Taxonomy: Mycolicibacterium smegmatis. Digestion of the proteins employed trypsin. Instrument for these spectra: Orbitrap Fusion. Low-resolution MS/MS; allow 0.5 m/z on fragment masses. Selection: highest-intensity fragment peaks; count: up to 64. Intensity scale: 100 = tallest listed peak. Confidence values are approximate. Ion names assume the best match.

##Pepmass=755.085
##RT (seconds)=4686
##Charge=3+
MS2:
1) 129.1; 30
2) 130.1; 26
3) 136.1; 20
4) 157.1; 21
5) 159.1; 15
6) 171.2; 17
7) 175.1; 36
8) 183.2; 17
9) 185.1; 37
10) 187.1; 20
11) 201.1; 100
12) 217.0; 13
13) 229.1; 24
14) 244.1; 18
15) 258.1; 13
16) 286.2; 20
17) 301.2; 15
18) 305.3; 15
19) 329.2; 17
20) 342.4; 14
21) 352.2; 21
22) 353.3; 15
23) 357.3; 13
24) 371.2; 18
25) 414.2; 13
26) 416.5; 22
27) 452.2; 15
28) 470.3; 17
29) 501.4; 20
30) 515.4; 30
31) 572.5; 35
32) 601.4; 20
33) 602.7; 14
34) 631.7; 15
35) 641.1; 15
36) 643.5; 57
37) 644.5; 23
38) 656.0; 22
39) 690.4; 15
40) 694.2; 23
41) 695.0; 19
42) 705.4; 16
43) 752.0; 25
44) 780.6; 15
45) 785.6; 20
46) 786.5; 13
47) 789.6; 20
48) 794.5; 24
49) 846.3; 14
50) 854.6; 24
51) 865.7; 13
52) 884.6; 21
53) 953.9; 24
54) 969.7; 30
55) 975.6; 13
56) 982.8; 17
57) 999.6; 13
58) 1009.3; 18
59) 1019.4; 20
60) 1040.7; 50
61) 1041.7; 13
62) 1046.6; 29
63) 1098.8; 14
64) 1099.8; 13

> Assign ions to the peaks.
175.1 [y1 +R] | 501.4 [y4 +VNL] | 572.5 [y5 +A] | 643.5 [y6 +A] | 884.6 [y8 +QL] | 999.6 [y9 +D] | 1098.8 [y10 +V] | 789.6 [y14^2] | 953.9 [y17^2 +TNL] | 229.1 [b2 +DI] | 690.4 [b12^2] | 201.1 [a2] | 846.3 [y15^2 or b15^2] | 644.5 [y6 isotope]

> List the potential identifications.
DIETNLHTLKVDQLAAVNLR
Estimated probability: 99%
Lower-ranked matches: none

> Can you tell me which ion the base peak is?
The peak at m/z 201.1 is the ion a2, which here means the first 2 residues (DI), charge 1+, minus CO.